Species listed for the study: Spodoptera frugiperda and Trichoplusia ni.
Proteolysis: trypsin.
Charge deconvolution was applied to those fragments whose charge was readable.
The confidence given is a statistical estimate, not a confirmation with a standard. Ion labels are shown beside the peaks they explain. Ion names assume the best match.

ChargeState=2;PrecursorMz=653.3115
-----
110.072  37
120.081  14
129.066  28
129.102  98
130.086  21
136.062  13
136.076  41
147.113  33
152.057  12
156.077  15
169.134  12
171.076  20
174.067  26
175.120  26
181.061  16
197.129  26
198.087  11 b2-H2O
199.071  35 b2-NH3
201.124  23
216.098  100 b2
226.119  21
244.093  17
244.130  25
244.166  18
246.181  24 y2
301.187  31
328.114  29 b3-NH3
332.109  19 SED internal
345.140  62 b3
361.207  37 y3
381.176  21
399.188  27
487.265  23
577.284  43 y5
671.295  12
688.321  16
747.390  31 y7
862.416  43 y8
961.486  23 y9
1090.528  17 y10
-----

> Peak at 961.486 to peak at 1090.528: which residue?
Measured gap 129.042 versus residue mass 129.043: a match to glutamate (E).

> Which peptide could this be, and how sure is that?
TNEVDGISEDKV 0.99

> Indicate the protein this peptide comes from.
Angiotensin-converting enzyme (LOC118269827, A0A9R0ECL2, Spodoptera frugiperda), residues 745 to 756.

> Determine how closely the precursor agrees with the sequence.
Theoretical m/z = 653.3121, thus error = -0.9 ppm.

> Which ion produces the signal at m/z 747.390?
Peak m/z 747.390 -> y7: the last 7 residues (GISEDKV), charge 1+.